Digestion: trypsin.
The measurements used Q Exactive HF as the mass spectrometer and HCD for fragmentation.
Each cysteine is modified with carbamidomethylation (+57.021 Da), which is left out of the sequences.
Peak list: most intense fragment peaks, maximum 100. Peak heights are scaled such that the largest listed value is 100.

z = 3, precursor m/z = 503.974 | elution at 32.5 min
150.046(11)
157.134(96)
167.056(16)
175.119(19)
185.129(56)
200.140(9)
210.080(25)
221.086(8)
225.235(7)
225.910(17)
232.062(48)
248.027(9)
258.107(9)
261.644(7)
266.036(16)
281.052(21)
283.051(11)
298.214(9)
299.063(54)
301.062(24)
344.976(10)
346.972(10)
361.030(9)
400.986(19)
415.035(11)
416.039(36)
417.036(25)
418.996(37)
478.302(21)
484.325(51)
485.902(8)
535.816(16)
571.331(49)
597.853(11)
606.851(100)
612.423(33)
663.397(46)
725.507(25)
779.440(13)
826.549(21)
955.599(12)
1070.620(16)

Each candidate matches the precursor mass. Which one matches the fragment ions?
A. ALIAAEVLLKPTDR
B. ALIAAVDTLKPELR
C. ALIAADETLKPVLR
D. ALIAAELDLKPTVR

Answer: C
Compare the matched b and y ions: 8 for A, 8 for B, 14 for C and 8 for D.

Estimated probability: 99%
Peak annotations: a_2 157.134, y_1 175.119, b_2 185.129, int(AAD) 258.107, b_3 298.214, y_8++ 478.302, y_4 484.325, y_9++ 535.816, y_10++ 571.331, y_11-H2O++ 597.853, y_11++ 606.851, y_5 612.423, y_12++ 663.397, y_6 725.507, y_7 826.549, y_8 955.599, y_9 1070.620